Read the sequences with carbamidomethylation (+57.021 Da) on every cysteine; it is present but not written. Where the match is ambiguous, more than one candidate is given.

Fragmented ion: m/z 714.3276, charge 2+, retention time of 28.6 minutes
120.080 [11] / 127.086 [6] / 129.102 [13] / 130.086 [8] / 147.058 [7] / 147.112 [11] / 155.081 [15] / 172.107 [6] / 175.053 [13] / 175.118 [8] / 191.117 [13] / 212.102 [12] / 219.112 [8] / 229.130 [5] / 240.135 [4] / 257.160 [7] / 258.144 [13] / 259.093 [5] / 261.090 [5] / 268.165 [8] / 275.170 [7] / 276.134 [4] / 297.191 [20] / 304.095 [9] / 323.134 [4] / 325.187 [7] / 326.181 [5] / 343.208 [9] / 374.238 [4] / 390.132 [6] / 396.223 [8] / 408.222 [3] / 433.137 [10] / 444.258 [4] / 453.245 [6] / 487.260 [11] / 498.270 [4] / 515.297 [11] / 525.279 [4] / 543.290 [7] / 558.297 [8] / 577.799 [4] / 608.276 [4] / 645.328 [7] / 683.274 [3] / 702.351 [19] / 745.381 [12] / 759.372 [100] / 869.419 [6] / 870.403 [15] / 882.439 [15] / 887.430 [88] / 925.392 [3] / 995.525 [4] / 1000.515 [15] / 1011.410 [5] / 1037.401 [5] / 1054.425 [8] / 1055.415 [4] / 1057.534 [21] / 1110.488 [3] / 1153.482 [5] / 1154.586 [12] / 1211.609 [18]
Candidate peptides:
- (carb)-MEELHNQEVQK: 90%
Modified residues: carbamylation on the N-terminus
Chemical formula: C58H94N18O22S
Calculated monoisotopic mass: 1426.6511 Da
Explained intensity: 22%
Bonds covered: 8 of 10
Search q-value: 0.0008
Protein: Non-POU domain-containing octamer-binding protein (NONO, Q15233)
Organism: Homo sapiens
Measured neutral mass: 1426.641 Da
Stretches of unproven order: N6-E8
Identified fragments: 147.112 (y1), 275.170 (y2), 374.238 (y3), 745.381 (y6), 882.439 (y7), 995.525 (y8), 498.270 (y8(2+)), 175.053 (b1), 304.095 (b2), 433.137 (b3), 683.274 (b5), 1054.425 (b8), 1153.482 (b9), 129.102 (y1-H2O), 130.086 (y1-NH3), 257.160 (y2-H2O), 258.144 (y2-NH3), 1037.401 (b8-NH3), 147.058 (a1)

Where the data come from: The sample derives from Homo sapiens. The peptides result from digestion with trypsin. Measured on Orbitrap Exploris 480 (HCD).